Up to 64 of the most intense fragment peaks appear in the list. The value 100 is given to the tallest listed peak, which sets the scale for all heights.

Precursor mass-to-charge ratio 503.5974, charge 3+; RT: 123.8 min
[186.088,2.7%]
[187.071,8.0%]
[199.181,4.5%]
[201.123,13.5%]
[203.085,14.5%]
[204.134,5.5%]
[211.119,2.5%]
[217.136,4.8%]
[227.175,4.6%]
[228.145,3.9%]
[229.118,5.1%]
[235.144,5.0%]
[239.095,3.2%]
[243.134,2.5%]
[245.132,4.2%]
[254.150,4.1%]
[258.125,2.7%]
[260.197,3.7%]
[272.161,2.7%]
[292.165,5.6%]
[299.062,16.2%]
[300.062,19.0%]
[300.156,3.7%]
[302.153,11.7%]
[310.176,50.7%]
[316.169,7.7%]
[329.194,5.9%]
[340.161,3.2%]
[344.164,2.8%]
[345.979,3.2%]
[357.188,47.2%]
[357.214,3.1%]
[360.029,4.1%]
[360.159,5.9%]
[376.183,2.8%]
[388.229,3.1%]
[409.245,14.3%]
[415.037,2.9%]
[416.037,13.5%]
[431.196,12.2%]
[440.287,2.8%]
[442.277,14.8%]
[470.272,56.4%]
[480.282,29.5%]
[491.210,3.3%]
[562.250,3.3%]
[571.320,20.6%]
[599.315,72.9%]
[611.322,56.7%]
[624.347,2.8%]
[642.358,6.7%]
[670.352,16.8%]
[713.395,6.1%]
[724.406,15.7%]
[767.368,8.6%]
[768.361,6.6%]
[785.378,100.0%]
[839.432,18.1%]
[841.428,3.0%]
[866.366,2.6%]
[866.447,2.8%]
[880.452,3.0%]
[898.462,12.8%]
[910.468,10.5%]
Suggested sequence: RAEIEADIMAVYK
Conf.: 99%
Lower-ranked matches: -
Molecular formula: C66H109N17O21S
Mass error: -0.1 ppm
Matched intensity: 82%
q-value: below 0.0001
Neutral mass: 1507.770 Da
Residues the ladder does not order: R1-A2, Y12-K13
Peak labels:
[186.088,2.7%] = none
[187.071,8.0%] = internal AD
[199.181,4.5%] = none
[201.123,13.5%] = internal DI-CO
[203.085,14.5%] = internal MA
[204.134,5.5%] = none
[211.119,2.5%] = b2-NH3
[217.136,4.8%] = internal IM-CO
[227.175,4.6%] = none
[228.145,3.9%] = b2
[229.118,5.1%] = internal DI
[235.144,5.0%] = none
[239.095,3.2%] = none
[243.134,2.5%] = internal EI
[245.132,4.2%] = internal IM
[254.150,4.1%] = none
[258.125,2.7%] = none
[260.197,3.7%] = none
[272.161,2.7%] = none
[292.165,5.6%] = y2-H2O
[299.062,16.2%] = none
[300.062,19.0%] = none
[300.156,3.7%] = internal ADI
[302.153,11.7%] = internal MAV
[310.176,50.7%] = y2
[316.169,7.7%] = internal IMA
[329.194,5.9%] = a3
[340.161,3.2%] = b3-NH3
[344.164,2.8%] = none
[345.979,3.2%] = none
[357.188,47.2%] = b3
[357.214,3.1%] = none
[360.029,4.1%] = none
[360.159,5.9%] = internal DIM
[376.183,2.8%] = none
[388.229,3.1%] = none
[409.245,14.3%] = y3
[415.037,2.9%] = none
[416.037,13.5%] = none
[431.196,12.2%] = internal ADIM
[440.287,2.8%] = none
[442.277,14.8%] = a4
[470.272,56.4%] = b4
[480.282,29.5%] = y4
[491.210,3.3%] = none
[562.250,3.3%] = none
[571.320,20.6%] = a5
[599.315,72.9%] = b5
[611.322,56.7%] = y5
[624.347,2.8%] = none
[642.358,6.7%] = a6
[670.352,16.8%] = b6
[713.395,6.1%] = none
[724.406,15.7%] = y6
[767.368,8.6%] = b7-H2O
[768.361,6.6%] = none
[785.378,100.0%] = b7
[839.432,18.1%] = y7
[841.428,3.0%] = none
[866.366,2.6%] = none
[866.447,2.8%] = none
[880.452,3.0%] = b8-H2O
[898.462,12.8%] = b8
[910.468,10.5%] = y8

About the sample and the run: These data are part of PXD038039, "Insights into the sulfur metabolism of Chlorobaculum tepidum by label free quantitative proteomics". The sample was obtained from Chlorobaculum tepidum TLS. Sample details: material: whole cell lysate; time: 20 hours post incubation. Digestion enzyme: trypsin. The technique used to fragment the peptides was HCD.